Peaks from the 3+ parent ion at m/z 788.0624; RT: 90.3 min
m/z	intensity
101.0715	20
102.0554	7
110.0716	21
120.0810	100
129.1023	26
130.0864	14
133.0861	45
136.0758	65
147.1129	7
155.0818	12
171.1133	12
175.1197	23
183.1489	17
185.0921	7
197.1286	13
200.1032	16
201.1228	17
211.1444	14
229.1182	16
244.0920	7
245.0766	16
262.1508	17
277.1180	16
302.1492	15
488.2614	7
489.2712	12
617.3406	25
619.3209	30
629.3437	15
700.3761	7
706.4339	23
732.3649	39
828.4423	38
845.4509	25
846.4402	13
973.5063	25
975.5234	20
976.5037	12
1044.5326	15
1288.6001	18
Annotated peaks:
175.1197: y1
262.1508: y2
489.2712: y4
617.3406: y5
732.3649: y6
845.4509: y7
973.5063: y8
1044.5326: y9
1288.6001: y11
629.3437: b5
700.3761: b6
828.4423: b7
975.5234: b8
488.2614: b8^2
200.1032: internal AQ
201.1228: internal IS
229.1182: internal DL
244.0920: internal DQ
245.0766: internal DE
101.0715: imm Q
102.0554: imm E
120.0810: imm F
Candidate: MRDLLAQFVDEAQLDQNISR
Estimated confidence: 99%
Precursor mass error: -3.9 ppm; Bonds covered: 13 of 19; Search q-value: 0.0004; Protein match: IP09819p (Dmel\CG15602, Q4QQ70); Position in protein: 186-205; Precursor neutral mass: 2361.165 Da

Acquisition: The sample under study is from Drosophila melanogaster. The digestion used trypsin. Fragmentation: HCD; instrument: Q Exactive.